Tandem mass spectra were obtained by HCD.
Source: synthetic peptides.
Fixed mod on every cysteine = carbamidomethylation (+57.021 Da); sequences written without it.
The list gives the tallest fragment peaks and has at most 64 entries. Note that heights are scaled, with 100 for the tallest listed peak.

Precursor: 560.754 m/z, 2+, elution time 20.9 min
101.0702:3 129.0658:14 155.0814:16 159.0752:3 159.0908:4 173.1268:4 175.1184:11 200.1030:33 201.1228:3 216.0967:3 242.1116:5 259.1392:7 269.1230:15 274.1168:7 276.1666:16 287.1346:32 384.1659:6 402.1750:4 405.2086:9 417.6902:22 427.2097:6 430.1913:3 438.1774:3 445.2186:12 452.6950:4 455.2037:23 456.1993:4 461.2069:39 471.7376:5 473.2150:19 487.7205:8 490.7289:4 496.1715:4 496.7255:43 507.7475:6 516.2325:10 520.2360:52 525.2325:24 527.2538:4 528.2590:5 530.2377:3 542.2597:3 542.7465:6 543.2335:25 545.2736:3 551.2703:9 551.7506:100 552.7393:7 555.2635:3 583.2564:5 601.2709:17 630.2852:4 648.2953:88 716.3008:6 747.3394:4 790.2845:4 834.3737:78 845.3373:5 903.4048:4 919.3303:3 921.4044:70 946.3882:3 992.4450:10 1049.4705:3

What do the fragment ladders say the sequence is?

The precursor ion at m/z 560.754 carries charge 2+, so its neutral mass is 1119.493 Da.

y series read C-terminus first; origin at water plus a proton (19.018):
y1 175.1184: +156.1006 = R
y2 276.1666: +101.0482 = T
y3 405.2086: +129.0420 = E
y4 520.2360: +115.0274 = D
y5 648.2953: +128.0593 = Q
y6 834.3737: +186.0784 = W
y7 921.4044: +87.0307 = S
y8 992.4450: +71.0406 = A
y9 1049.4705: +57.0255 = G
The last y ion falls 71.03 short of MH+, which corresponds to A

Beginning at a proton (1.007), read the b ions from the N-terminus:
b? 129.0658: +128.0585 = possibly Q, or A + G (order not shown)
b? 200.1030: +71.0372 = A
b? 287.1346: +87.0316 = S
b? 473.2150: +186.0804 = W
b? 601.2709: +128.0559 = Q
b? 716.3008: +115.0299 = D
b? 845.3373: +129.0365 = E
b? 946.3882: +101.0509 = T
Step from the final b ion to the whole peptide (MH+ - H2O): 156.10 = R

AGASWQDETR matches; calculated mass 1119.495 Da.

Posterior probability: 99%
Annotated peaks: a2 (101.07); b2 (129.07); internal-AS (159.08); imm W (159.09); y1 (175.12); b3 (200.10); internal-GAS (216.10); y2-NH3 (259.14); b4-H2O (269.12); internal-SW (274.12); y2 (276.17); b4 (287.13); internal-SWQ-H2O (384.17); internal-SWQ (402.18); y3 (405.21); y6++ (417.69); a5 (445.22); y7-NH3++ (452.70); b5-H2O (455.20); y7++ (461.21); b5 (473.22); y8-H2O++ (487.72); y8++ (496.73); y9-H2O++ (516.23); y4 (520.24); y9++ (525.23); p-H2O++ (551.75); b6-H2O (583.26); b6 (601.27); y5-H2O (630.29); y5 (648.30); b7 (716.30); y6 (834.37); b8 (845.34); y7 (921.40); b9 (946.39); y8 (992.45); y9 (1049.47)